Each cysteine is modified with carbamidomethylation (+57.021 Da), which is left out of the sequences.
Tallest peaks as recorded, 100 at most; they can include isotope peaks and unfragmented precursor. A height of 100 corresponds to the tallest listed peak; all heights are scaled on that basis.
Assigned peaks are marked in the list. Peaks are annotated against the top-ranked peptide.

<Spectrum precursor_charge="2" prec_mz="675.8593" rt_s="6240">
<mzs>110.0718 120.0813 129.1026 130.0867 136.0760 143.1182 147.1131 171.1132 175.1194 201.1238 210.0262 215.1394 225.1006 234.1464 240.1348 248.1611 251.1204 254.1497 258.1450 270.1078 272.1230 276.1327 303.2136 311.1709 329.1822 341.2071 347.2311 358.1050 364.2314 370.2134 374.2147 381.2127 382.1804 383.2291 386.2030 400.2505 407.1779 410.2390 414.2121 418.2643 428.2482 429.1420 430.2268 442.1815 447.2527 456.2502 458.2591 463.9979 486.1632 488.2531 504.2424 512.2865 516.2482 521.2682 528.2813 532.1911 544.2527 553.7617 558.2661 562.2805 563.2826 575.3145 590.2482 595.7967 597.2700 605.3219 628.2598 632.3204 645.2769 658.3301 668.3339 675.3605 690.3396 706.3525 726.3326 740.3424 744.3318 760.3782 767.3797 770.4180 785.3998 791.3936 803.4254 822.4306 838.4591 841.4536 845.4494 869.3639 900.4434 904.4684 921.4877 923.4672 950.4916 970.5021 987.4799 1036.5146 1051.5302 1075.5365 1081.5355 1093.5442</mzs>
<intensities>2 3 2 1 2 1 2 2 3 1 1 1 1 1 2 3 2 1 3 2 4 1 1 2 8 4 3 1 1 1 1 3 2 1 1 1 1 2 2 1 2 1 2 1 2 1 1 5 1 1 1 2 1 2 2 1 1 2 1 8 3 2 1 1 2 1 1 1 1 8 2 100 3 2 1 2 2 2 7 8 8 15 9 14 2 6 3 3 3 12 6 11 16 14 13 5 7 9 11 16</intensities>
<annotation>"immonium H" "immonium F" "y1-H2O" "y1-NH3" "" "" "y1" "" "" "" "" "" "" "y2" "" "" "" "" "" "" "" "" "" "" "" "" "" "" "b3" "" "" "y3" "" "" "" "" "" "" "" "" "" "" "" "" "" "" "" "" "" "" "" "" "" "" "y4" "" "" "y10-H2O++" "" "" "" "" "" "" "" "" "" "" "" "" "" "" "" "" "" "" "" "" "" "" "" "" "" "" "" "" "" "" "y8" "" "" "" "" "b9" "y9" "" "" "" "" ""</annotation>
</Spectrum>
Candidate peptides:
1. LLHSDSGLFFSK 90%
Modified residues: none; Molecular formula: C63H95N15O18; Monoisotopic mass: 1349.6980 Da; Mass error: +4.5 ppm; Explained intensity: 11%; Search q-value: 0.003
Likely interfering peptide: VAMFLTDSNNIK [z=2] - b2 171.1132, y5 575.3145, y6 690.3396, y7 791.3936, y8 904.4684

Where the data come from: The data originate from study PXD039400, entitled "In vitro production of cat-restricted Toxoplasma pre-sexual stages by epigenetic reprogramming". Species in the dataset: Homo sapiens and Toxoplasma gondii RH. Sample conditions: strain: RH AP2XII-1 mAID / AP2XI-2 mAID; material: infected human foreskin fibroblast cells; genotype: AP2XII-1 and AP2XI-2 conditional double knockdown (auxin-inducible degron); treatment: indole-3-acetic acid (AP2 depletion); time: 48 h; medium: DMEM with 10% fetal bovine serum. Protease: trypsin. The mass spectrometer was Q Exactive HF.